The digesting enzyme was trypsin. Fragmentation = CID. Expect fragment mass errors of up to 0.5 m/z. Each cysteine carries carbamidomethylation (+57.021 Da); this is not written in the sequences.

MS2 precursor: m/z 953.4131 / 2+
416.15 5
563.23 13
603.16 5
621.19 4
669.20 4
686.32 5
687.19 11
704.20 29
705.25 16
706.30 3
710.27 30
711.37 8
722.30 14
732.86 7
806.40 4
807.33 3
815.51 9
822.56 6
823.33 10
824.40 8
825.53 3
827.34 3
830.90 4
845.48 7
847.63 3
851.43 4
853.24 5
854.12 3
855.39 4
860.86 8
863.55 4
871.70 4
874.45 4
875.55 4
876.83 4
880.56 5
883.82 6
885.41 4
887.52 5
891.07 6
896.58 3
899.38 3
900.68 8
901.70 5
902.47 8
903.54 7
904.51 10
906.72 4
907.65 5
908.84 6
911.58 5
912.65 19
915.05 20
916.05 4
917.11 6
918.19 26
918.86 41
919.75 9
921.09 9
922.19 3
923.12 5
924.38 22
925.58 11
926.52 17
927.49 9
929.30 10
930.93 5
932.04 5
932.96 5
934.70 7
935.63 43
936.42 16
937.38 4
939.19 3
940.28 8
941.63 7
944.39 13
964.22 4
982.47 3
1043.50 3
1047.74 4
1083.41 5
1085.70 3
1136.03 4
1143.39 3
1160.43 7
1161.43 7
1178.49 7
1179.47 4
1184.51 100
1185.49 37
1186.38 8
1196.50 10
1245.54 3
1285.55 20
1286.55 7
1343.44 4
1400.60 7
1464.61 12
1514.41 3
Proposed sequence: EFDNDTPYTIM(+15.99)FGPDK
Estimated confidence: firm
Modifications: oxidation on M11
Molecular formula: C85H120N18O30S
Mass error: -1.2 ppm
Intensity explained: 38%
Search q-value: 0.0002
Precursor neutral mass: 1904.812 Da
Order not shown by the fragments: E1-F2, D3-N4, P7-Y8, G13-K16
Identified fragments:
| m/z | ion |
|---|---|
| 416.15 | y4+ |
| 563.23 | y5+ |
| 603.16 | b5-H2O+ |
| 621.19 | b5+ |
| 704.20 | b6-H2O+ |
| 710.27 | y6+ |
| 711.37 | y6+ 13C |
| 722.30 | b6+ |
| 815.51 | y14++ |
| 823.33 | y7+ |
| 924.38 | y8+ |
| 944.39 | parent-H2O++ |
| 982.47 | b8+ |
| 1083.41 | b9+ |
| 1178.49 | b10-H2O+ |
| 1184.51 | y10+ |
| 1185.49 | y10+ 13C |
| 1196.50 | b10+ |
| 1285.55 | y11+ |
| 1286.55 | y11+ 13C |
| 1343.44 | b11+ |
| 1400.60 | y12+ |